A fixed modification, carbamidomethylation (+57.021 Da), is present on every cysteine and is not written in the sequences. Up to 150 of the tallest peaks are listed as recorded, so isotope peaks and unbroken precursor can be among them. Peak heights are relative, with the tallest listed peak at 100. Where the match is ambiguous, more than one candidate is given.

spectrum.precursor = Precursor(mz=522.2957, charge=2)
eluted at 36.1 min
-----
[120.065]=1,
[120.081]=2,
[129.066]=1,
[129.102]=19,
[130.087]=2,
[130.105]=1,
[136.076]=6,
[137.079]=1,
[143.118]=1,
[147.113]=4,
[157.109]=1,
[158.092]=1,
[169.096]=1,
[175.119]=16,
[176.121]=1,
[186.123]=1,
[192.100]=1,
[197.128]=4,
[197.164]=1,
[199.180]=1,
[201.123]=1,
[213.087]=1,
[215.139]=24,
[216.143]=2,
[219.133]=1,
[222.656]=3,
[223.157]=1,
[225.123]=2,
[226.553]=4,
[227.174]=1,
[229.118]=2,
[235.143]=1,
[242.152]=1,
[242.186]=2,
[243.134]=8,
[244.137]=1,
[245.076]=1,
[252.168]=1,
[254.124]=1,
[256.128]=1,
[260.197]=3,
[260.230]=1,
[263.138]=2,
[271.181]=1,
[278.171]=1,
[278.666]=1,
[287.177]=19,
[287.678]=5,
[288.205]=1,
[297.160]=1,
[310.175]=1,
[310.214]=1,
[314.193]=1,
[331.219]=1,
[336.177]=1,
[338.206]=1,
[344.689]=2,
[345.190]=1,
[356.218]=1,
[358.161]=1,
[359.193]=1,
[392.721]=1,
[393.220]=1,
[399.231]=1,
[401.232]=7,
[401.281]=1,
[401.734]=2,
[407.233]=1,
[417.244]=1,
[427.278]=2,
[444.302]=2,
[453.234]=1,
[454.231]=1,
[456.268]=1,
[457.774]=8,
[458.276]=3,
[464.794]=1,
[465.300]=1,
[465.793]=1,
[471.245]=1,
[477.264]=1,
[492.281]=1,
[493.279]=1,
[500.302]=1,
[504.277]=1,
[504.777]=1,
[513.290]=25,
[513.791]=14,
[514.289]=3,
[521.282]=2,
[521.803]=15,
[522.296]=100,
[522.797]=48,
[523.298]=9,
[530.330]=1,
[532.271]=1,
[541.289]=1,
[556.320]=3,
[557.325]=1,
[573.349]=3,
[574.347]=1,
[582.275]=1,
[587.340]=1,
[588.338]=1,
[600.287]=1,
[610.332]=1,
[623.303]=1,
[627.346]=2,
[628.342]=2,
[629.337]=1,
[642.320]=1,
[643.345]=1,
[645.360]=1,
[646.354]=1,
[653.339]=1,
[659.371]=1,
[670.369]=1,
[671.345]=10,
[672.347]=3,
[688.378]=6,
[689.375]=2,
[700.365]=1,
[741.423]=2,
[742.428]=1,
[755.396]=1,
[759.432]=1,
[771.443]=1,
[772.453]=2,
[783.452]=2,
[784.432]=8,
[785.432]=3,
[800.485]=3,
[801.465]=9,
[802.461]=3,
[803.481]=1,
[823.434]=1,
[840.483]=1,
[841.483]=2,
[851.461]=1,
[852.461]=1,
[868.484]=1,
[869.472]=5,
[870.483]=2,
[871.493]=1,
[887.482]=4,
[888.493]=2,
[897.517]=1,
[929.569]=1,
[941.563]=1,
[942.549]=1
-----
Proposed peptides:
  EIIDEIRR (confidence 99%)
Monoisotopic mass: 1042.5771 Da
Mass error: -0.2 ppm
Intensity explained: 76%
Cleavages seen: 7 of 7
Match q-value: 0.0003
From protein: Fructose-1,6-bisphosphatase (Ferpe_1596, H9UDR2)
Position in protein: 171-178
Neutral mass: 1042.577 Da
Order not fixed by the main ion series: none
Peak labels: y1-H2O+ 157.109, y1-NH3+ 158.092, y1+ 175.119, y1+ isotope 176.121, II-CO internal 199.180, ID-CO internal 201.123, a2+ 215.139, a2+ isotope 216.143, b2-H2O+ 225.123, II internal 227.174, ID internal 229.118, b2+ 243.134, b2+ isotope 244.137, DE internal 245.076, y4-H2O++ 278.171, y4-NH3++ 278.666, y4++ 287.177, y4++ isotope 287.678, y2-NH3+ 314.193, y2+ 331.219, y5-NH3++ 336.177, b3-H2O+ 338.206, y5++ 344.689, y5++ isotope 345.190, b3+ 356.218, IDE internal 358.161, y6-NH3++ 392.721, y6-NH3++ isotope 393.220, y6++ 401.232, y6++ isotope 401.734, y3-NH3+ 427.278, y3+ 444.302, b4-H2O+ 453.234, y7++ 457.774, y7++ isotope 458.276, b4+ 471.245, p-H2O++ 513.290, p-H2O++ isotope 513.791, p-H2O++ 2nd isotope 514.289, p++ 522.296, p++ isotope 522.797, p++ 2nd isotope 523.298, y4-NH3+ 556.320, y4-NH3+ isotope 557.325, y4+ 573.349, y4+ isotope 574.347, b5-H2O+ 582.275, b5+ 600.287, y5-H2O+ 670.369, y5-NH3+ 671.345, y5-NH3+ isotope 672.347, y5+ 688.378, y5+ isotope 689.375, y6-H2O+ 783.452, y6-NH3+ 784.432, y6-NH3+ isotope 785.432, y6+ 801.465, y6+ isotope 802.461, a7+ 841.483, b7-H2O+ 851.461, b7-H2O+ isotope 852.461, b7+ 869.472, b7+ isotope 870.483, b7+ 2nd isotope 871.493, y7-NH3+ 897.517

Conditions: Taxonomy: Fervidobacterium pennivorans DSM 9078. The protease used was trypsin. For these measurements the instrument was Orbitrap Exploris 480.